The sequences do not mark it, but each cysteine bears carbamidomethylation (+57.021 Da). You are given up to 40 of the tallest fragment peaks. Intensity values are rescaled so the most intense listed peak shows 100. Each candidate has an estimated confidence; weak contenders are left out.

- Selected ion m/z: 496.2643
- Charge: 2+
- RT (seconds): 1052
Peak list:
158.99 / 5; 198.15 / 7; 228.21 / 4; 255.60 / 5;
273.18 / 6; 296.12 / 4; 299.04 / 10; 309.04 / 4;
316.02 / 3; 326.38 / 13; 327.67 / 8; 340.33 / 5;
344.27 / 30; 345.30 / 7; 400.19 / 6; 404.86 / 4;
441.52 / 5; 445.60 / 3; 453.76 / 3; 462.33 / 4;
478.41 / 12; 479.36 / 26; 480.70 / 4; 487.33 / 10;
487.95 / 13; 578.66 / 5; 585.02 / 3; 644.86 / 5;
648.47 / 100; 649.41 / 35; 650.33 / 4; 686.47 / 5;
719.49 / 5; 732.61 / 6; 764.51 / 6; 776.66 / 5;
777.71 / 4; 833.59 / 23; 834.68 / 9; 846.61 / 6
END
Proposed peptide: ASGGAPYQLK (99%)
Modifications: none
Elemental formula: C44H70N12O14
Intensity explained: 58%
Bond coverage: 4 of 9
Order not fixed by the main ion series: A1-S2, P6-K10
Assignments: y5 648.47, y6 719.49, y7 776.66, y8 833.59, b4 273.18, b5 344.27, b3-18 198.15, b5-18 326.38, precursor-18^2+ 487.33, y5 M+1 649.41, y8 M+1 834.68

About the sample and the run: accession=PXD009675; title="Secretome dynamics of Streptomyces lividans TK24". The sample analysed here came from Streptomyces lividans TK24. Experimental condition: strain: TK24; material: culture supernatant (secretome); medium: minimal medium; time: late-log exponential phase; method: in-solution digestion. The protease here was trypsin. Acquired with CID fragmentation. Fragment m/z values are accurate only to about 0.5.